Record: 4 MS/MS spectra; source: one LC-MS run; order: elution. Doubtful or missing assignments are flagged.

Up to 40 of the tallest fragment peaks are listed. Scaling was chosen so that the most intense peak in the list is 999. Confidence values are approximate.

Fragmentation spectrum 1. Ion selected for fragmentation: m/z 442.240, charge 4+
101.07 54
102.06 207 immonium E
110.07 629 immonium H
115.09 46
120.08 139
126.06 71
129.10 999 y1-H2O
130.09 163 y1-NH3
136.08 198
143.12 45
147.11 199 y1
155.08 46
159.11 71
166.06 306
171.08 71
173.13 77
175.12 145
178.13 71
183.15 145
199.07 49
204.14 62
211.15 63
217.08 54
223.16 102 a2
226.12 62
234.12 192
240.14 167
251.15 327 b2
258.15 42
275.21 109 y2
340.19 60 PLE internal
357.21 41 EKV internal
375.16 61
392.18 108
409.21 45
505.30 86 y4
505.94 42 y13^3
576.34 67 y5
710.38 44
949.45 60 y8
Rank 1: IHPLEKVDEEATEKK [0.90]

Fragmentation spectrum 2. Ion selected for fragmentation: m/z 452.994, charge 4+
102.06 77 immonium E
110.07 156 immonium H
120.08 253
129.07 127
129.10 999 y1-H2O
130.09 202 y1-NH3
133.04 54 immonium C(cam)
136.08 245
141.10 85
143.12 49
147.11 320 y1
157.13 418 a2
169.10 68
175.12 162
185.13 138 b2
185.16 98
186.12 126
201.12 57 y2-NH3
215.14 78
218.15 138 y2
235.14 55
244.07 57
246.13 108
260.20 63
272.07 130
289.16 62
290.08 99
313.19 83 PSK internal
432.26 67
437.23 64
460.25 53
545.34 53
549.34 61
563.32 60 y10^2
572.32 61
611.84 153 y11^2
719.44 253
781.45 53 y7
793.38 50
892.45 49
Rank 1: ALEC[+57.0215]LPSKEHVDVIAK [0.90]

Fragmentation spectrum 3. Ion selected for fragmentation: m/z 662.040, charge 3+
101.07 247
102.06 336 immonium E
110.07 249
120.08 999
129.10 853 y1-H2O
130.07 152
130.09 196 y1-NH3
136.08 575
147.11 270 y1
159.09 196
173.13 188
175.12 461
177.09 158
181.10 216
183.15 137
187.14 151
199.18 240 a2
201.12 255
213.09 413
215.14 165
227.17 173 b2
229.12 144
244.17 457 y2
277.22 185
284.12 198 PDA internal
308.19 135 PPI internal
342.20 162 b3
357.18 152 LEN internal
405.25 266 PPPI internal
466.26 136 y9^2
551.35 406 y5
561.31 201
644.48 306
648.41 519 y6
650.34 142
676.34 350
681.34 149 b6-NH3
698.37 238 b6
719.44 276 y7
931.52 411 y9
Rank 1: LLDLENIQ[+0.9840]IPDAPPPIPK [0.75]; or LLDLENIQIPDAPPPIPK isolated at M+1 [0.20]; or LLDLEN[+0.9840]IQIPDAPPPIPK [0.05]

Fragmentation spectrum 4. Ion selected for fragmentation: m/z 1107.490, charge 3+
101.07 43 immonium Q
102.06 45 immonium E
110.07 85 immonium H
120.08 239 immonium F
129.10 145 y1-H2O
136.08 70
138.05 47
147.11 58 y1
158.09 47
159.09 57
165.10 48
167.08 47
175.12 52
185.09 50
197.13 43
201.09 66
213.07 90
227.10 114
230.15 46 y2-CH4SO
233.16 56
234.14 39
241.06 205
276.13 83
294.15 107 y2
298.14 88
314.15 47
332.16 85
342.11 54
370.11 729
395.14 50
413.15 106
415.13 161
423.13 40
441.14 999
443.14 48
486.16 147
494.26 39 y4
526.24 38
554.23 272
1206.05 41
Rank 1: C[+57.0215]PEALFQPC[+57.0215]FLGMESC[+57.0215]GIHETTFNSIM[+15.9949]K [0.55]; or another sequence or form [0.45]

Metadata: Organism(s): Homo sapiens. Conditions of this sample: material: peripheral blood mononuclear cells; treatment: untreated control; extract: nuclear proteins; method: Q Exactive LC-MS/MS. Proteins were subjected to digestion with trypsin. Spectra were acquired by HCD fragmentation.